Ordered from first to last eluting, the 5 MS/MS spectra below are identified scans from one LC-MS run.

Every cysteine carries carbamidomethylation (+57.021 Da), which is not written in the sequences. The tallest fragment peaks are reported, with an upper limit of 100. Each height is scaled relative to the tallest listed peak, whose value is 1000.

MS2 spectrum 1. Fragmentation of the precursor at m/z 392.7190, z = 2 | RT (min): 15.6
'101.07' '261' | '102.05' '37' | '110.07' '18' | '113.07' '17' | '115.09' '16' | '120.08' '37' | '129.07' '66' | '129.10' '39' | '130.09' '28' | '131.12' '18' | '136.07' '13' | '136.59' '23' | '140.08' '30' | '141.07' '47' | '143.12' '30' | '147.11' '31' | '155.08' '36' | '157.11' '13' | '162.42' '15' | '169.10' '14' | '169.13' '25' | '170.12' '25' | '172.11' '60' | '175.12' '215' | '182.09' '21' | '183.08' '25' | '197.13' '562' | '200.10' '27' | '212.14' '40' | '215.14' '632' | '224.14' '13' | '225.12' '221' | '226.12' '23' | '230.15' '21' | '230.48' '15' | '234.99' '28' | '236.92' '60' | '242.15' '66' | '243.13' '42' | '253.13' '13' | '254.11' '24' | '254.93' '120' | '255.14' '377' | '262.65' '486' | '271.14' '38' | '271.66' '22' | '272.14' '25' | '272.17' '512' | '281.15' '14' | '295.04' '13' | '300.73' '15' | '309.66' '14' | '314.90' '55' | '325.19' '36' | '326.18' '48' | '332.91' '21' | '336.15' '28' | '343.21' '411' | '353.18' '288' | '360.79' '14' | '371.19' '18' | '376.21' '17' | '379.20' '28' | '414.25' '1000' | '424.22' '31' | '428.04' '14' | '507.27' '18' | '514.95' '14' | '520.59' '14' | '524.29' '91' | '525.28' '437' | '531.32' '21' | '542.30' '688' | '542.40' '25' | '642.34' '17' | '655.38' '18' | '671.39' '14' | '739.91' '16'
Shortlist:
1. ELQAAPR (confident)
Ion assignments: 175.12 is y(1) +R, 272.17 is y(2) +P, 343.21 is y(3) +A, 414.25 is y(4) +A, 542.30 is y(5) +Q, 271.66 is y(5)²⁺, 655.38 is y(6) +L, 243.13 is b(2) +EL, 371.19 is b(3) +Q, 157.11 is y(1)-H2O, 255.14 is y(2)-NH3, 326.18 is y(3)-NH3, 525.28 is y(5)-NH3, 225.12 is b(2)-H2O, 353.18 is b(3)-H2O, 424.22 is b(4)-H2O, 102.05 is a(1), 215.14 is a(2), 169.10 is internal-AP, 172.11 is internal-QA-CO, 200.10 is internal-QA, 242.15 is internal-LQ, 271.14 is internal-QAA, 101.07 is imm(Q)

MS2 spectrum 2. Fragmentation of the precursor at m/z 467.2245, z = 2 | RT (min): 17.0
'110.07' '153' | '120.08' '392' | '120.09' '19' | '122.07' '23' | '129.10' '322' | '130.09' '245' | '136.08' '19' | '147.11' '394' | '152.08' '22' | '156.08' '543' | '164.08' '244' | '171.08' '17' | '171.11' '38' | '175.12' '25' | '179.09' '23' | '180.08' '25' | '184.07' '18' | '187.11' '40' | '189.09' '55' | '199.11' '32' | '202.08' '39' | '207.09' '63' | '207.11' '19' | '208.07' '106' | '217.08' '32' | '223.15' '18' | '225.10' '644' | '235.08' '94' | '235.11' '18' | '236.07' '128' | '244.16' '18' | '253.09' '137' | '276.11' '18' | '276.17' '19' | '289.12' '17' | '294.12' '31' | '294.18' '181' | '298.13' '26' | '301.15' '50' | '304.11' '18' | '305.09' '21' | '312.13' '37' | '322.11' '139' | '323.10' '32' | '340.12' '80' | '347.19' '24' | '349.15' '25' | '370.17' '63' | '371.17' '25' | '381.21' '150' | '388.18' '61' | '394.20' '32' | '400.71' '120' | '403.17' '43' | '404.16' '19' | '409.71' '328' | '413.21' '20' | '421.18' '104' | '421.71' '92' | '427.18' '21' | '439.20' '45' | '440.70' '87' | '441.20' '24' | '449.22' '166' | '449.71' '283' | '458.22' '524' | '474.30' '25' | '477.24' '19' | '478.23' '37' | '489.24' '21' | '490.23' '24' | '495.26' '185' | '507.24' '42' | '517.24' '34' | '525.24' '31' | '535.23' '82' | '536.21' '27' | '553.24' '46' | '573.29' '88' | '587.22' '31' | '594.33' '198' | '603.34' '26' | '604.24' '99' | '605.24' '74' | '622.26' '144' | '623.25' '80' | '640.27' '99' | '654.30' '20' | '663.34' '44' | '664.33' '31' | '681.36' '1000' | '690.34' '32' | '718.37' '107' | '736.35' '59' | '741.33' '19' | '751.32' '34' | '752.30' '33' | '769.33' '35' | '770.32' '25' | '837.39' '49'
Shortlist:
1. DHSVNSFK (confident)
Ion assignments: 147.11 is y(1) +K, 294.18 is y(2) +F, 381.21 is y(3) +S, 495.26 is y(4) +N, 594.33 is y(5) +V, 681.36 is y(6) +S, 409.71 is y(7)²⁺ +H, 253.09 is b(2) +DH, 340.12 is b(3) +S, 439.20 is b(4) +V, 553.24 is b(5) +N, 640.27 is b(6) +S, 129.10 is y(1)-H2O, 130.09 is y(1)-NH3, 276.17 is y(2)-H2O, 477.24 is y(4)-H2O, 478.23 is y(4)-NH3, 663.34 is y(6)-H2O, 664.33 is y(6)-NH3, 400.71 is y(7)-H2O²⁺, 235.08 is b(2)-H2O, 322.11 is b(3)-H2O, 421.18 is b(4)-H2O, 535.23 is b(5)-H2O, 536.21 is b(5)-NH3, 622.26 is b(6)-H2O, 769.33 is b(7)-H2O, 770.32 is b(7)-NH3, 225.10 is a(2), 312.13 is a(3), 525.24 is a(5), 458.22 is precursor-H2O²⁺, 184.07 is internal-NS-H2O, 187.11 is internal-SV, 202.08 is internal-NS, 207.11 is internal-SF-CO, 235.11 is internal-SF, 301.15 is internal-SVN, 349.15 is internal-NSF, 388.18 is internal-SVNS, 110.07 is imm(H), 120.08 is imm(F)

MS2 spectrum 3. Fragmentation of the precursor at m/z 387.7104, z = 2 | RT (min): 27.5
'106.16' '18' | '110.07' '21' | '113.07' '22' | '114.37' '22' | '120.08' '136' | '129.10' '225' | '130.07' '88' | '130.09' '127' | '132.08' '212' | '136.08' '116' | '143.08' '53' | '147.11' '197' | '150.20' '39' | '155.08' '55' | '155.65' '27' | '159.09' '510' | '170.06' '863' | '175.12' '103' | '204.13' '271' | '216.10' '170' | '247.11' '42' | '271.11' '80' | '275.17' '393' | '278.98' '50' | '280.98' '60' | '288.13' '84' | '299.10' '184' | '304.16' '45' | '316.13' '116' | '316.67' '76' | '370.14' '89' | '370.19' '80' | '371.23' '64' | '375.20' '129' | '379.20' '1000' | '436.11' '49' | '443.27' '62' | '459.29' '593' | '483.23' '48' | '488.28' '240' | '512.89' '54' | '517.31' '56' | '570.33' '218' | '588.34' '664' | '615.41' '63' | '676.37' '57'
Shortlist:
1. WEALAGK (confident)
Ion assignments: 147.11 is y(1) +K, 204.13 is y(2) +G, 275.17 is y(3) +A, 459.29 is y(5) +AL, 588.34 is y(6) +E, 316.13 is b(2) +WE, 129.10 is y(1)-H2O, 130.09 is y(1)-NH3, 371.23 is y(4)-NH3, 570.33 is y(6)-H2O, 288.13 is a(2), 379.20 is precursor-NH3²⁺, 159.09 is imm(W)

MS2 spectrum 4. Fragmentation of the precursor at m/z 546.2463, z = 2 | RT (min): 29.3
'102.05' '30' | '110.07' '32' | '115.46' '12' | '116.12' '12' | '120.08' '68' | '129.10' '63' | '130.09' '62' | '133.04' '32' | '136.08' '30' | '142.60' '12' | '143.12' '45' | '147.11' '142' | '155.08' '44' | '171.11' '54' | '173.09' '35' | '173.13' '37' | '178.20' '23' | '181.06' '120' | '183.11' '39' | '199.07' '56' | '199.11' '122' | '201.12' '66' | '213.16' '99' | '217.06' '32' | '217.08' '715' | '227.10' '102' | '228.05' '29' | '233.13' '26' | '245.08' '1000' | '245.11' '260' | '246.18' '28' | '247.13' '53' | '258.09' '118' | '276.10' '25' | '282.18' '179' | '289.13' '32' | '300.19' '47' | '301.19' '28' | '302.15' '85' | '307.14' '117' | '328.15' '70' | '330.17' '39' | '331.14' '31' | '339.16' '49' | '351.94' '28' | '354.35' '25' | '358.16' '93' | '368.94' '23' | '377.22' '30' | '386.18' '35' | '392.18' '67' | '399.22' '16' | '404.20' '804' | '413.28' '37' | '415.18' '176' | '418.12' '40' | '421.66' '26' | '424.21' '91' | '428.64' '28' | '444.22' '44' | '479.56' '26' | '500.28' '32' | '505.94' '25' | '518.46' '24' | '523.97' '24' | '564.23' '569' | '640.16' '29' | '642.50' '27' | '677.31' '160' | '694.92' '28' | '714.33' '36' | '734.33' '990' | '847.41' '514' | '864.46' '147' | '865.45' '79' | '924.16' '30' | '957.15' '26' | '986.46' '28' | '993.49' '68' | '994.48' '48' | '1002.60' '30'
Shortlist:
1. DELGICPCK (confident)
Ion assignments: 147.11 is y(1) +K, 307.14 is y(2) +C, 404.20 is y(3) +P, 564.23 is y(4) +C, 677.31 is y(5) +I, 339.16 is y(5)²⁺, 734.33 is y(6) +G, 847.41 is y(7) +L, 424.21 is y(7)²⁺, 245.08 is b(2) +DE, 358.16 is b(3) +L, 415.18 is b(4) +G, 129.10 is y(1)-H2O, 130.09 is y(1)-NH3, 289.13 is y(2)-H2O, 386.18 is y(3)-H2O, 217.08 is a(2), 330.17 is a(3), 143.12 is internal-LG-CO, 171.11 is internal-LG, 258.09 is internal-CP, 331.14 is internal-GIC, 418.12 is internal-CPC, 444.22 is internal-LGIC, 102.05 is imm(E), 133.04 is imm(C(cam))

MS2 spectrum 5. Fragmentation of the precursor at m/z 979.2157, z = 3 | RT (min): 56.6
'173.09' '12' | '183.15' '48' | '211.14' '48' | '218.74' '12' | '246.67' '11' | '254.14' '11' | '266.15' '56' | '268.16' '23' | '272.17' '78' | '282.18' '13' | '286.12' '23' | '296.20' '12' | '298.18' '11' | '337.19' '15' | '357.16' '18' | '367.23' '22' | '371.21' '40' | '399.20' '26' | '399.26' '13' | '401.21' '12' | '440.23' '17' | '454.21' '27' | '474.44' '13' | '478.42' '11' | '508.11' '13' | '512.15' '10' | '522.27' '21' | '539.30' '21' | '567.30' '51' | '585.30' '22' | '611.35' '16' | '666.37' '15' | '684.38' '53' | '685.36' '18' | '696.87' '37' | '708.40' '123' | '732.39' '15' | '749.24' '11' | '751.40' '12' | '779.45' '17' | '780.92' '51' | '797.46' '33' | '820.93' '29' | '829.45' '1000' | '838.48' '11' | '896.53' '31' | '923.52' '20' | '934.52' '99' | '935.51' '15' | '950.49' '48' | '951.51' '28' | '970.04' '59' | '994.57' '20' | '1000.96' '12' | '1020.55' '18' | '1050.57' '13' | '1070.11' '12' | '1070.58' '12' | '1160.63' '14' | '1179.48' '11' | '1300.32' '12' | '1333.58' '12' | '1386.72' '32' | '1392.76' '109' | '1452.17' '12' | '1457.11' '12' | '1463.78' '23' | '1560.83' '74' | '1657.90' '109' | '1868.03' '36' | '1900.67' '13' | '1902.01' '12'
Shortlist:
1. MGPLSVVIVTAPLPPAPATEASKPPLEPR (confident)
Ion assignments: 272.17 is y(2) +PR, 401.21 is y(3) +E, 611.35 is y(5) +PL, 708.40 is y(6) +P, 923.52 is y(8) +SK, 994.57 is y(9) +A, 1392.76 is y(13), 696.87 is y(13)²⁺, 1463.78 is y(14) +A, 732.39 is y(14)²⁺, 1560.83 is y(15) +P, 780.92 is y(15)²⁺, 1657.90 is y(16) +P, 829.45 is y(16)²⁺, 1868.03 is y(18) +PL, 934.52 is y(18)²⁺, 970.04 is y(19)²⁺ +A, 1020.55 is y(20)²⁺ +T, 1070.11 is y(21)²⁺ +V, 286.12 is b(3) +MGP, 399.20 is b(4) +L, 585.30 is b(6) +SV, 684.38 is b(7) +V, 797.46 is b(8) +I, 896.53 is b(9) +V, 820.93 is y(16)-NH3²⁺, 567.30 is b(6)-H2O, 666.37 is b(7)-H2O, 779.45 is b(8)-H2O, 371.21 is a(4), 173.09 is internal-TA, 183.15 is internal-PL-CO, 211.14 is internal-PL, 266.15 is internal-PPA, 268.16 is internal-GPL, 282.18 is internal-APL, 337.19 is internal-PAPA, 399.26 is internal-LSVV

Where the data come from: Dissociation method: HCD. The sample consists of synthetic peptides.